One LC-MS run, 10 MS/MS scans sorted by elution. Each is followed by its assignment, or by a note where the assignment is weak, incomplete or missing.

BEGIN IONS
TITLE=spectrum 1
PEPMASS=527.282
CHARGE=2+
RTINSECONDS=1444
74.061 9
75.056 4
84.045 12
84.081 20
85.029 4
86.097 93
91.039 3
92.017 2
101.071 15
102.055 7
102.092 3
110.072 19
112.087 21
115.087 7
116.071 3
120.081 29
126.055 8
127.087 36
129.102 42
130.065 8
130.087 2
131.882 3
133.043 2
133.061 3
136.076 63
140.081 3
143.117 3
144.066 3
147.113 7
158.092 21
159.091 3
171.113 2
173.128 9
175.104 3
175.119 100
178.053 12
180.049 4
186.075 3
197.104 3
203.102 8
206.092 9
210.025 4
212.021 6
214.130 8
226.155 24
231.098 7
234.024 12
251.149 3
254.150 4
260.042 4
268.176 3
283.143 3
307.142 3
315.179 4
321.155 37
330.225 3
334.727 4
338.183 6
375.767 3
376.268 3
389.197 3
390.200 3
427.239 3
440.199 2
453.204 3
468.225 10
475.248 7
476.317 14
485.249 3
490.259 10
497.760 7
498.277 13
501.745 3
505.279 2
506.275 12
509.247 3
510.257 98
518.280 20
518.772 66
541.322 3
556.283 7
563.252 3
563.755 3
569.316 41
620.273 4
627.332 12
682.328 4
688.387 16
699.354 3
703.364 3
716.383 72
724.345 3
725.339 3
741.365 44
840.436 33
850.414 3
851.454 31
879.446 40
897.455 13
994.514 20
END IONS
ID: [Carbamidomethyl]-RVNAAFYR
Posterior probability: 75%
Precursor neutral mass: 1052.549 Da
Labelled peaks: 175.119 y(1), 716.383 b(6), 518.772 prec-17^2+, 136.076 imm Y, 741.365 y(6), 569.316 b(5), 879.446 b(7), 321.155 y(2)-17, 840.436 y(7), 851.454 a(7), 120.081 imm F, 158.092 y(1)-17, 112.087 imm R-17, 518.280 prec-18^2+, 688.387 a(6), 498.277 b(4), 627.332 y(5), 468.225 y(3)-17, 214.130 b(1), 556.283 y(4), 338.183 y(2), 541.322 a(5), 485.249 y(3), 427.239 b(3), 724.345 y(6)-17, 699.354 b(6)-17

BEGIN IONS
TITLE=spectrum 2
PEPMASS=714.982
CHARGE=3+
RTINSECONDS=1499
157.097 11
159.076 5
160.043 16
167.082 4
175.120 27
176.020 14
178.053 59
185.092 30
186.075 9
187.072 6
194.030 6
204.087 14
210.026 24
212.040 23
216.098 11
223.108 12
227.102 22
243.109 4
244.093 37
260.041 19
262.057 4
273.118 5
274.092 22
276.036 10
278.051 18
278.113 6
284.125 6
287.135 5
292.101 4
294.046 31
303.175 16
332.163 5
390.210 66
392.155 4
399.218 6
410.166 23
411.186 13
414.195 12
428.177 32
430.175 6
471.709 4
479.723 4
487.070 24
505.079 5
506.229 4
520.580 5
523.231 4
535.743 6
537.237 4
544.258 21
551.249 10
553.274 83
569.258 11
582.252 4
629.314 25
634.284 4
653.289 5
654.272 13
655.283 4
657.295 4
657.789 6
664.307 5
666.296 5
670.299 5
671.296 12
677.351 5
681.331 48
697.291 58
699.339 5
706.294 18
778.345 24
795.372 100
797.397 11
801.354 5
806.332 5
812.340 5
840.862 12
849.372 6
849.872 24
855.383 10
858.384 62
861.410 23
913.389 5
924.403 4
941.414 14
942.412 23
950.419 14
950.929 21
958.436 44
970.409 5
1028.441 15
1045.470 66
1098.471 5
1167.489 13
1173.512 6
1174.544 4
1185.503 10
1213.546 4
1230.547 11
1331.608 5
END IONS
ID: GGEPSPEGTTGQSYNQYSQR
Posterior probability: 99%
Monoisotopic mass: 2141.9250 Da
Share of listed intensity explained: 62%
Precursor neutral mass: 2141.924 Da
Labelled peaks: 795.372 y(6), 553.274 y(4), 1045.470 y(8), 390.210 y(3), 858.384 y(15)^2+, 681.331 y(5), 958.436 y(7), 244.093 b(3), 428.177 b(5), 185.092 internal-PS, 175.120 y(1), 849.872 y(15)-17^2+, 778.345 y(6)-17, 942.412 a(11), 410.166 b(5)-18, 227.102 internal-EP, 950.929 y(17)^2+ isotope, 303.175 y(2), 1028.441 y(8)-17, 941.414 y(7)-17, 950.419 y(17)^2+, 1167.489 b(13)-18, 654.272 b(7), 411.186 internal-EPSP, 1230.547 y(10), 569.258 internal-PSPEGT, 157.097 internal-PS-28, 216.098 a(3), 1185.503 b(13), 187.072 internal-GE, 657.789 y(11)-17^2+, 849.372 y(15)-18^2+, 284.125 internal-GEP, 278.113 internal-YN, 1173.512 y(9), 273.118 internal-GQS, 332.163 y(5)-18^2+, 970.409 b(11), 1331.608 y(11), 664.307 y(5)-17, 287.135 internal-TGQ, 812.340 b(9), 666.296 y(11)^2+, 159.076 internal-GT, 1098.471 b(12), 801.354 y(14)-17^2+, 913.389 b(10), 523.231 y(8)^2+, 479.723 y(7)^2+, 657.295 y(11)-18^2+, 167.082 internal-PS-18, 243.109 internal-NQ

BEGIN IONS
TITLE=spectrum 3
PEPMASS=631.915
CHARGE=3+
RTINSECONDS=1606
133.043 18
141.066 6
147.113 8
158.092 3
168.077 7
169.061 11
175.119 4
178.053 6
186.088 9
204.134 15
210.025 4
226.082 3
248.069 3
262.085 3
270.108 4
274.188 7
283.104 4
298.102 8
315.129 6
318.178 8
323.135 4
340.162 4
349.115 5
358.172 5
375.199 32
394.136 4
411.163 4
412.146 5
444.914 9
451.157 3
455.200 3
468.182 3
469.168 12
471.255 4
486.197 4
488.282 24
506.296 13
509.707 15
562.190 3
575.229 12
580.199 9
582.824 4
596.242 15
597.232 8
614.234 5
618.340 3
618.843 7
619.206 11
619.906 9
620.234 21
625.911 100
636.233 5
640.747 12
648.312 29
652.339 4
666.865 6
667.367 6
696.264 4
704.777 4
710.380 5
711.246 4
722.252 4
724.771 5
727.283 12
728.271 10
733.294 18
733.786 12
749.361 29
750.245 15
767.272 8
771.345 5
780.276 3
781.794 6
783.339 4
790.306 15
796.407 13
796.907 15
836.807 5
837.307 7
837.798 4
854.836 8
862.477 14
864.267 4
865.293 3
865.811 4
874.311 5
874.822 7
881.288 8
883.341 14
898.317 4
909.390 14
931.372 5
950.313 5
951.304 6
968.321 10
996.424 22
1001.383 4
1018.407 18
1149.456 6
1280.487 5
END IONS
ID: unassigned
Precursor neutral mass: 1892.723 Da

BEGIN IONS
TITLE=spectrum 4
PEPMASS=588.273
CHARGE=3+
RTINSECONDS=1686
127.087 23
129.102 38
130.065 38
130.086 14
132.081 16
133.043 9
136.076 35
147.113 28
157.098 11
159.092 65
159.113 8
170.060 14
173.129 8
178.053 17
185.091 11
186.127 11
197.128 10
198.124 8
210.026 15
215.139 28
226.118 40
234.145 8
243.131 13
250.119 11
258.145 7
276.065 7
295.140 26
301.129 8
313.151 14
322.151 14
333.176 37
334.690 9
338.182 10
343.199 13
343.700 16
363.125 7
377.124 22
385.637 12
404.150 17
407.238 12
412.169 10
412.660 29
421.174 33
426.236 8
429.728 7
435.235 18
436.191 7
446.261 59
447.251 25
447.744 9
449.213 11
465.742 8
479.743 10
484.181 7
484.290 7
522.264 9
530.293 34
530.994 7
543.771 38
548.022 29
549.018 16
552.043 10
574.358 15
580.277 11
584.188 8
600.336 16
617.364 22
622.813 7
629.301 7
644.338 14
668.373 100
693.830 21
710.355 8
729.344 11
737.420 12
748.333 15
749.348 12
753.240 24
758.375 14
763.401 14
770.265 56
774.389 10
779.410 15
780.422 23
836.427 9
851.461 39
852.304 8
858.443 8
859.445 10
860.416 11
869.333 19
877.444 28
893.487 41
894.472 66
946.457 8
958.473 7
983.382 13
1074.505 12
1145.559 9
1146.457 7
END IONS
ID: WC[Carbamidomethyl]HDNGVNYK[Carbamyl]IGEK
Posterior probability: 90%
Monoisotopic mass: 1761.7893 Da
Share of listed intensity explained: 35%
Precursor neutral mass: 1761.797 Da
Labelled peaks: 894.472 y(7), 159.092 imm W, 446.261 y(4), 770.265 b(6), 129.102 y(1)-18, 333.176 y(3), 136.076 imm Y, 877.444 y(7)-17, 147.113 y(1), 753.240 b(6)-17, 780.422 y(6), 377.124 b(6)-17^2+, 617.364 y(5), 869.333 b(7), 600.336 y(5)-17, 130.086 y(1)-17, 763.401 y(6)-17, 983.382 b(8), 385.637 b(6)^2+, 449.213 internal-NYK[Carbamyl], 447.744 y(7)^2+, 133.043 imm C(cam), 852.304 b(7)-17, 258.145 y(2)-18, 1146.457 b(9), 484.181 b(3)

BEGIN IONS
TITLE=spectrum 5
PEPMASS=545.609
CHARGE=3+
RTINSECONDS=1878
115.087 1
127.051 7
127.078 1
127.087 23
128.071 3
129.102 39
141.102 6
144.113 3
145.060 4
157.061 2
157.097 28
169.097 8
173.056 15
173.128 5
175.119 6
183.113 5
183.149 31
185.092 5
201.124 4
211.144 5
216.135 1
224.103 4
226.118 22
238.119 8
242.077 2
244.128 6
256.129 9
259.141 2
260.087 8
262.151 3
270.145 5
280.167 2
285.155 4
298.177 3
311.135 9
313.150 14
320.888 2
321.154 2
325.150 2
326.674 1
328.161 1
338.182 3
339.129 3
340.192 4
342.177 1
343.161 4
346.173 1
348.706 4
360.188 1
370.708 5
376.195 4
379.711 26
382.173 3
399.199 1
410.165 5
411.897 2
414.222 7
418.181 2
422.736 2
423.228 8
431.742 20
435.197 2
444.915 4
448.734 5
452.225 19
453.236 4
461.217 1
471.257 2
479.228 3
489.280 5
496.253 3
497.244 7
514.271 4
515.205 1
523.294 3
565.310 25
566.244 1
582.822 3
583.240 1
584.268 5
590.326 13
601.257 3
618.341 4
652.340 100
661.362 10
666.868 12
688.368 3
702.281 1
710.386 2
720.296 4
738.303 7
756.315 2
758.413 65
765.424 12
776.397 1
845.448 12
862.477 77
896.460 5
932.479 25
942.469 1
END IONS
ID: GDSPASSK[Carbamyl]PISINYR
Posterior probability: 90%
Monoisotopic mass: 1633.8060 Da
Share of listed intensity explained: 41%
Precursor neutral mass: 1633.805 Da
Labelled peaks: 652.340 y(5), 862.477 y(7), 565.310 y(4), 431.742 y(7)^2+, 452.225 y(3), 173.056 b(2), 765.424 y(6), 845.448 y(7)-17, 256.129 internal-SPA, 423.228 y(7)-17^2+, 260.087 b(3), 238.119 internal-SPA-18, 175.119 y(1), 410.165 b(5)-18, 343.161 internal-SPAS, 145.060 a(2), 688.368 y(12)^2+, 298.177 internal-PIS, 338.182 y(2), 339.129 b(4)-18, 321.154 y(2)-17, 242.077 b(3)-18, 435.197 y(3)-17, 756.315 b(8)-17, 280.167 internal-PIS-18, 422.736 y(7)-18^2+, 346.173 internal-SSK[Carbamyl], 515.205 b(6), 328.161 internal-SSK[Carbamyl]-18, 326.674 y(5)^2+

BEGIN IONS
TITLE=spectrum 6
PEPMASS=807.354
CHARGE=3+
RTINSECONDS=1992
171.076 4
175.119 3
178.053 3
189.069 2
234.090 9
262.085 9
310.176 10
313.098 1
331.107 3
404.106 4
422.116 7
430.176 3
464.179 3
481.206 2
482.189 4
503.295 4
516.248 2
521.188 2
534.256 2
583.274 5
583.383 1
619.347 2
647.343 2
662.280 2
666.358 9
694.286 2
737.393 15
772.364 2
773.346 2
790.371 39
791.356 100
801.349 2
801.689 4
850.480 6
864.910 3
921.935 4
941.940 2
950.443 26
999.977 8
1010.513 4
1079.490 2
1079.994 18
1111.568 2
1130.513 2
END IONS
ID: C[Carbamidomethyl]TC[Carbamidomethyl]VGNGRGEW[Dioxidation]TC[Carbamidomethyl]IAYSQLR
Posterior probability: 80%
Precursor neutral mass: 2419.040 Da
Labelled peaks: 950.443 y(16)^2+, 1079.994 y(18)^2+, 737.393 y(6), 666.358 y(5), 262.085 b(2), 234.090 a(2), 999.977 y(17)^2+, 422.116 b(3), 850.480 y(7), 921.935 y(15)^2+, 503.295 y(4), 404.106 b(3)-18, 801.689 prec-17^3+, 1010.513 y(8), 175.119 y(1), 864.910 y(14)^2+, 801.349 prec-18^3+, 941.940 y(16)-17^2+, 1130.513 y(19)^2+, 521.188 b(4), 1111.568 y(9)

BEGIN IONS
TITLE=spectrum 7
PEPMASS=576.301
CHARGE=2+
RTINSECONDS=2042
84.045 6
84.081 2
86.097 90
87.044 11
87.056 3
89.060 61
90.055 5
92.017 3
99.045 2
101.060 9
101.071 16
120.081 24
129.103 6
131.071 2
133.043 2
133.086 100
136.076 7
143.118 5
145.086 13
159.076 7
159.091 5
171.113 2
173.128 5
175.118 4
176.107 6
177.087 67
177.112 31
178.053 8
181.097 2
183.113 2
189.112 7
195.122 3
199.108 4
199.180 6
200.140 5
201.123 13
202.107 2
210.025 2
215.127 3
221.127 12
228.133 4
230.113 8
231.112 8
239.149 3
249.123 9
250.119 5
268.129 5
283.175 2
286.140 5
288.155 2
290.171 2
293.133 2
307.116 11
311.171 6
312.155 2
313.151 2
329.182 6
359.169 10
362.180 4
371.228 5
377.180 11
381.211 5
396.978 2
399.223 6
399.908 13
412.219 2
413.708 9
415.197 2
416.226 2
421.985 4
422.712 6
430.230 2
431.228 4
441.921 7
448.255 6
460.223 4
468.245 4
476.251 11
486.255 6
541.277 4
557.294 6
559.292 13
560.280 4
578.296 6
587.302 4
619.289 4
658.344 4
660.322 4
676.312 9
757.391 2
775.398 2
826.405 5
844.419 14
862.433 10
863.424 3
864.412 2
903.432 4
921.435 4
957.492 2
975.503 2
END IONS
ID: FTQVTPTSLSA
Posterior probability: 99%
Monoisotopic mass: 1150.5870 Da
Share of listed intensity explained: 43%
Precursor neutral mass: 1150.587 Da
Labelled peaks: 86.097 imm L/I, 177.087 y(2), 120.081 imm F, 101.071 imm Q, 844.419 b(8)-18, 559.292 b(5)-18, 221.127 a(2), 476.251 b(4), 377.180 b(3), 359.169 b(3)-18, 862.433 b(8), 249.123 b(2), 231.112 b(2)-18, 159.076 y(2)-18, 329.182 internal-TQV, 448.255 a(4), 557.294 y(6)-18, 84.045 imm Q-17, 486.255 internal-PTSLS, 399.223 internal-VTPT, 311.171 internal-TQV-18, 286.140 internal-PTS, 90.055 y(1), 268.129 internal-PTS-18, 658.344 y(7)-18, 288.155 internal-SLS, 757.391 b(7)-18, 430.230 internal-TQVT, 775.398 b(7), 290.171 y(3)

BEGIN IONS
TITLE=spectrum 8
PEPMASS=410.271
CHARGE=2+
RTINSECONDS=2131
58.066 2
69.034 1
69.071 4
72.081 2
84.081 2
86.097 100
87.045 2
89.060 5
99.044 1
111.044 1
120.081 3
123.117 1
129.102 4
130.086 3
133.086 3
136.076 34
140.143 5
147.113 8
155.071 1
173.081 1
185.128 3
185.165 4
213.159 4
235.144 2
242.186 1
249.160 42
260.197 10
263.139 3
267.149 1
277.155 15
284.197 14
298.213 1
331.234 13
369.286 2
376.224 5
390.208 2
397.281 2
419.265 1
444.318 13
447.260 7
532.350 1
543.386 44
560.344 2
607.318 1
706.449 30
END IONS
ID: IYVIALK
Posterior probability: 99%
Monoisotopic mass: 818.5266 Da
Share of listed intensity explained: 90%
Precursor neutral mass: 818.527 Da
Labelled peaks: 86.097 imm L/I, 543.386 y(5), 249.160 a(2), 136.076 imm Y, 706.449 y(6), 277.155 b(2), 284.197 internal-VIA, 444.318 y(4), 331.234 y(3), 260.197 y(2), 147.113 y(1), 447.260 internal-YVIA, 376.224 b(3), 129.102 y(1)-18, 213.159 internal-VI, 185.165 internal-VI-28, 263.139 internal-YV, 130.086 y(1)-17, 185.128 internal-IA, 397.281 internal-VIAL, 72.081 imm V, 84.081 imm K-17, 235.144 internal-YV-28, 560.344 b(5), 298.213 internal-IAL, 242.186 y(2)-18, 532.350 a(5)

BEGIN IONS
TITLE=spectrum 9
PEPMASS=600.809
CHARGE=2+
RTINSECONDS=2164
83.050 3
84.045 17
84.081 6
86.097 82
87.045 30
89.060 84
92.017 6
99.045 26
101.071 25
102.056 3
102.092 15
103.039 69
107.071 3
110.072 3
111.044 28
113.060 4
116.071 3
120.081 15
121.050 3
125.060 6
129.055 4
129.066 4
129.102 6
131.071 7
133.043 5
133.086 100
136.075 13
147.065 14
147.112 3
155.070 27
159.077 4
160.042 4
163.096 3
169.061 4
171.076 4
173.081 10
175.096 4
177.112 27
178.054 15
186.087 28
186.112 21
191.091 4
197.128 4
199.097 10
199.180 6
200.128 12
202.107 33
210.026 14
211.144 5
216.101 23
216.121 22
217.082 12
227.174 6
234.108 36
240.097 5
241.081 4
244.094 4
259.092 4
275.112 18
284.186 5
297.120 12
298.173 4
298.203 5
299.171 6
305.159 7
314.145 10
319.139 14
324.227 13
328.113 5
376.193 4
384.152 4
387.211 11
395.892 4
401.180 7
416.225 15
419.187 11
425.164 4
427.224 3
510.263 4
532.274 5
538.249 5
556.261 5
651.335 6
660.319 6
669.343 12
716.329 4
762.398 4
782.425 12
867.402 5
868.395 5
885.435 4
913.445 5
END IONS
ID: EESPLLIGQQS
Posterior probability: 99%
Monoisotopic mass: 1199.6034 Da
Share of listed intensity explained: 23%
Precursor neutral mass: 1199.603 Da
Labelled peaks: 86.097 imm L/I, 234.108 y(2), 101.071 imm Q, 216.101 y(2)-18, 84.045 imm E-18, 782.425 b(7), 217.082 y(2)-17, 669.343 b(6), 419.187 y(4), 401.180 y(4)-18, 651.335 b(6)-18, 532.274 y(5), 556.261 b(5), 538.249 b(5)-18, 328.113 b(3)-18, 259.092 b(2), 425.164 b(4)-18, 241.081 b(2)-18, 102.056 a(1)

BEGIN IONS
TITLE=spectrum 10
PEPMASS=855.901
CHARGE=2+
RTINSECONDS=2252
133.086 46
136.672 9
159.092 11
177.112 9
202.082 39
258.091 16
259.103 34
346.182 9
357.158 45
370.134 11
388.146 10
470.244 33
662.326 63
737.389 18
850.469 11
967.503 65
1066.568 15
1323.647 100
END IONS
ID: SNGEPC[Carbamidomethyl]VLPFTYNGR
Posterior probability: 90%
Monoisotopic mass: 1709.7832 Da
Share of listed intensity explained: 81%
Precursor neutral mass: 1709.787 Da
Labelled peaks: 1323.647 y(11), 967.503 y(8), 662.326 y(11)^2+, 357.158 internal-PC[Carbamidomethyl]V, 202.082 b(2), 259.103 b(3), 470.244 internal-PC[Carbamidomethyl]VL, 258.091 internal-PC[Carbamidomethyl], 1066.568 y(9), 370.134 b(4)-18, 388.146 b(4), 346.182 y(3)

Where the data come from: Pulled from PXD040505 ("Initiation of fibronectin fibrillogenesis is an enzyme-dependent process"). The sample analysed here came from Homo sapiens. Proteins were cut into peptides with trypsin. Peptide fragmentation: HCD.